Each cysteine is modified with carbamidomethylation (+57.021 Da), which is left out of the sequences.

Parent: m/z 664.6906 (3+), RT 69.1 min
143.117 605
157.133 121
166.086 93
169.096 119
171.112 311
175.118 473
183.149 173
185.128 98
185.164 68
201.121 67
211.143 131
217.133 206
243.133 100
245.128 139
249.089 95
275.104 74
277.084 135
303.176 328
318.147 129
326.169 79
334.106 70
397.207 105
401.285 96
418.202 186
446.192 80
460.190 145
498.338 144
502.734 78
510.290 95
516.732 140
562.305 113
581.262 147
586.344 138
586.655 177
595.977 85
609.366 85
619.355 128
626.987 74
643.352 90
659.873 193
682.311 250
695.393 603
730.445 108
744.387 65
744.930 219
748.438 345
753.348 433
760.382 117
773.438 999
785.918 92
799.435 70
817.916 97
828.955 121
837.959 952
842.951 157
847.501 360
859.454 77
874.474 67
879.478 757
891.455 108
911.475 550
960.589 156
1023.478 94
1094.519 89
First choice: IPFFM[Oxidation]GGEHLVSYPLIR
Certainty: 0.90
Lower-ranked matches: AVM[Oxidation]EGVAFGLRDSLELLR, probability 0.05
More than one sequence is compatible with the scan.
Calculated monoisotopic mass: 1991.0339 Da
Precursor mass error: +8.1 ppm
Explained intensity: 20%
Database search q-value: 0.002
Observed mass: 1991.050 Da
Residues the ladder does not order: M5-H9, S12-Y13
Annotation (first sequence): y1 at 175.118 | y3 at 401.285 | y4 at 498.338 | y6 at 748.438 | y7 at 847.501 | y8 at 960.589 | y13++ at 744.387 | y14++ at 817.916 | y15++ at 891.455 | y16+++ at 626.987 | b2 at 211.143 | b9++ at 516.732 | y14-CH4SO++ at 785.918 | y15-CH4SO++ at 859.454 | a2 at 183.149 | prec-CH4SO+++ at 643.352

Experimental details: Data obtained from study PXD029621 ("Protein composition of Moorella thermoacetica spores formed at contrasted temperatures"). organism=Moorella thermoacetica ATCC 39073. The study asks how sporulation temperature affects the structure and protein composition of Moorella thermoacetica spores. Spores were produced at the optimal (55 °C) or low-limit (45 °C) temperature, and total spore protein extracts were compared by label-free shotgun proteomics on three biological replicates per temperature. Spores lysed by bead beating, proteins given a short SDS-PAGE migration and in-gel trypsin digestion; nanoLC C18 75-min gradient on a Q Exactive Plus, data-dependent HCD, label-free spectral counting. Conditions of this sample: strain: ATCC 39073; material: spores; treatment: sporulation at 55 °C; medium: meat liver agar; extract: total spore protein extract. Enzyme: trypsin. For these measurements the instrument was Exactive Plus and fragmentation was done by HCD.